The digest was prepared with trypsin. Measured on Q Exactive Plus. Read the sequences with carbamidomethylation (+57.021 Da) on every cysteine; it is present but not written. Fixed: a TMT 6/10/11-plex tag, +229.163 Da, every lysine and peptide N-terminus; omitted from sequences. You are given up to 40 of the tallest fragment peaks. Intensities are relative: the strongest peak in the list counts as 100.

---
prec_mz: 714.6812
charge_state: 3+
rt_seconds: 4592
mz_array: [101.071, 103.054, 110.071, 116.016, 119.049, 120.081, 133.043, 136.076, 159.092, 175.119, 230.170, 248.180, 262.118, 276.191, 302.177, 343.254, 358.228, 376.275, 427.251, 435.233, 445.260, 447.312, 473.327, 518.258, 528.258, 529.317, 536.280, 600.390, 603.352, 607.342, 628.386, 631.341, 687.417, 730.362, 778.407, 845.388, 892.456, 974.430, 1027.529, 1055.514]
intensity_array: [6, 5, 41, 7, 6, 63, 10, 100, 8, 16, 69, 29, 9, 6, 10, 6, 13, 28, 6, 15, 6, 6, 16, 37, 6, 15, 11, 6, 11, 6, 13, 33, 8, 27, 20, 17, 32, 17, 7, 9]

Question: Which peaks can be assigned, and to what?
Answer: y1 = 175.12; y3 = 435.23; y4 = 536.28; y6 = 730.36; y7 = 845.39; y8 = 974.43; b1 = 358.23; b2 = 518.26; b3 = 631.34; b4 = 778.41; b5 = 892.46; b6 = 1055.51; a3 = 603.35; internal FN = 262.12; imm. Q = 101.07; imm. H = 110.07; imm. F = 120.08; imm. C(cam) = 133.04; imm. Y = 136.08; whole tag = 230.17

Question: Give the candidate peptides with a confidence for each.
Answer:
#1 QCIFNYLEN[Deamidated]GHTPYR (0.99)

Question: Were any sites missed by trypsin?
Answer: There are none.

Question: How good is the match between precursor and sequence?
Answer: By calculation the m/z is 714.6807, which means an error of +0.7 ppm.